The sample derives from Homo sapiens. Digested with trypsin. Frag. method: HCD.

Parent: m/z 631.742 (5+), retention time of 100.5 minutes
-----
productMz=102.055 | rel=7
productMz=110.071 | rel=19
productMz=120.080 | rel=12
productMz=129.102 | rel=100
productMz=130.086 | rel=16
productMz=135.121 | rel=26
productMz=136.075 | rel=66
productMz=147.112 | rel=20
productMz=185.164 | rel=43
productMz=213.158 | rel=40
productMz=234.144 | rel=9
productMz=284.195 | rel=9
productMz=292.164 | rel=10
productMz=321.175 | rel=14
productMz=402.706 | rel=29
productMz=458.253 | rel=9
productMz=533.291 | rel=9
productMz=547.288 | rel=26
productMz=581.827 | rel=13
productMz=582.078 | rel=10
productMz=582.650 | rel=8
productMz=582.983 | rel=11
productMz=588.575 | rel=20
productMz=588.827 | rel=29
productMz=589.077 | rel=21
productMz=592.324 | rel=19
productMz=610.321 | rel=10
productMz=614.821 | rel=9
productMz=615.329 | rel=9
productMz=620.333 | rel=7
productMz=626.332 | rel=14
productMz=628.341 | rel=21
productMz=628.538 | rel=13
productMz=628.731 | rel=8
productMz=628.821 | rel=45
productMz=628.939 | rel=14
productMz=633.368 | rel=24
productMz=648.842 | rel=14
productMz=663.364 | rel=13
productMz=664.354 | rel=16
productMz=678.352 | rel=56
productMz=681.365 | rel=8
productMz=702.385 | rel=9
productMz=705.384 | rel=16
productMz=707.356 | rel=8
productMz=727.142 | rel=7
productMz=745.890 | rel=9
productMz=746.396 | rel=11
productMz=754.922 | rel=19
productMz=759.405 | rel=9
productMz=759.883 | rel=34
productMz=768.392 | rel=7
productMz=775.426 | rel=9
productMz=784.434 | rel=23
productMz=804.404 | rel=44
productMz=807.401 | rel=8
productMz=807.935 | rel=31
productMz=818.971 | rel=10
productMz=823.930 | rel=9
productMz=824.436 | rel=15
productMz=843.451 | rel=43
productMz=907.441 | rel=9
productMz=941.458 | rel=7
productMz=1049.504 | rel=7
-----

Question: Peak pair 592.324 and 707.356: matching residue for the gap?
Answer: Taking the difference yields 115.032, in agreement with aspartate (D), residue mass 115.027.

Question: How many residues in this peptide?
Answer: 27 residues.

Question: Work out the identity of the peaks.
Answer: 129.102: y_1-H2O, 136.075: immonium Y, 678.352: b_11++, 628.821: b_10++, 804.404: y_8, 185.164: internal VL-CO, 213.158: internal VL, 759.883: b_12++, 402.706: y_8++, 547.288: b_9++, 784.434: b_19+++, 628.341: precursor-NH3^5, 147.112: y_1, 754.922: y_14++, 110.071: immonium H, 592.324: y_6, 705.384: y_13++, 130.086: y_1-NH3, 824.436: b_13++ iso1, 321.175: y_3, 648.842: y_12++, 628.538: precursor-NH3^5 iso1, 746.396: y_14-NH3++, 582.983: b_14+++ iso1, 818.971: y_15++, 292.164: internal YK, 823.930: b_13++, 234.144: y_2, 582.650: b_14+++, 707.356: y_7, 620.333: b_15+++, 102.055: immonium E, 941.458: y_9

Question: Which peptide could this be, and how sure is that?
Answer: RSRKESYSVYVYKVLKQVHPDTGISSK [0.99]

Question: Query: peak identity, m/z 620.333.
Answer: Ion: b_15+++. m/z: 620.333. Corresponds to the first 15 residues (RSRKESYSVYVYKVL), charge 3+.